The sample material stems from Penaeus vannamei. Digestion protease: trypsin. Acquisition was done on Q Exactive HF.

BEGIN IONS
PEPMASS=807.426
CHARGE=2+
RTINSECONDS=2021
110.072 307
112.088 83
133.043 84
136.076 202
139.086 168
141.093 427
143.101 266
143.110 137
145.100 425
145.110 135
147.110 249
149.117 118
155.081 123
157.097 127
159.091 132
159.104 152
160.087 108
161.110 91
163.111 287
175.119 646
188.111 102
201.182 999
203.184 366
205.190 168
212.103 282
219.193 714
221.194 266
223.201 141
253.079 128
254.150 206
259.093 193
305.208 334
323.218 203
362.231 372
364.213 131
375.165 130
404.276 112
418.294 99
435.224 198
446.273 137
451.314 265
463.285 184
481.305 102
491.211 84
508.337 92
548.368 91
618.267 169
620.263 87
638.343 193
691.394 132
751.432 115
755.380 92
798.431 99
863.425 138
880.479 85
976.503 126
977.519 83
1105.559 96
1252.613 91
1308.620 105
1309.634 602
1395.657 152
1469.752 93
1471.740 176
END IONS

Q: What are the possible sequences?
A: [+304.2054]-GFEISNSEATVR
Confidence: 0.99
Other candidates: none found

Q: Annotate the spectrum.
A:
112.09,imm. R-NH3
175.12,y1
362.23,b1
446.27,y4
481.31,a2
638.34,b3
751.43,b4
798.43,precursor-H2O^2
863.43,y8
976.50,y9
1105.56,y10
1252.61,y11